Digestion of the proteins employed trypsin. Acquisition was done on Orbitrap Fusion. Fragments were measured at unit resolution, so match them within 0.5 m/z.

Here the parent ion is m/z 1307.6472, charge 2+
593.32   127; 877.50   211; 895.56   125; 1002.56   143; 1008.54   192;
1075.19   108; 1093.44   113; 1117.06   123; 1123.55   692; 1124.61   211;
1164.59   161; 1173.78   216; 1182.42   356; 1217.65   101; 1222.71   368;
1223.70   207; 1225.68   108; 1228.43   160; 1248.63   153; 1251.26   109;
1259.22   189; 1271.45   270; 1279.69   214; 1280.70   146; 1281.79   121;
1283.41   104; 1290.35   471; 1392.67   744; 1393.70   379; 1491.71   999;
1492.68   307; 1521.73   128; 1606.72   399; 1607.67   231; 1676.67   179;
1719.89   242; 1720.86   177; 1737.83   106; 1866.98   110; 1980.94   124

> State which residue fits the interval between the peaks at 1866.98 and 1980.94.
The difference is 113.96, which corresponds to asparagine (N), residue mass 114.04.

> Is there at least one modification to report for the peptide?
No.

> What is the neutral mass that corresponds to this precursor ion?
2613.280 Da. Working: subtract the proton mass 1.00728 from the m/z, then multiply by 2.

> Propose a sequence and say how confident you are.
#1 LHGGTPANFLDVGGNASEGQVVEAFK - 99%

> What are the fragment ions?
593.32 y5, 877.50 y8, 1093.44 y10, 1164.59 y11, 1392.67 y14, 1491.71 y15, 1606.72 y16, 1719.89 y17, 1866.98 y18, 1980.94 y19, 1075.19 y21^2, 1182.42 y24^2, 1251.26 y25^2, 895.56 b9, 1008.54 b10, 1123.55 b11, 1222.71 b12, 1279.69 b13, 1521.73 b16, 1737.83 b18, 1173.78 y24-18^2, 1124.61 b11+i, 1223.70 b12+i, 1280.70 b13+i, 1393.70 y14+i, 1492.68 y15+i, 1607.67 y16+i, 1720.86 y17+i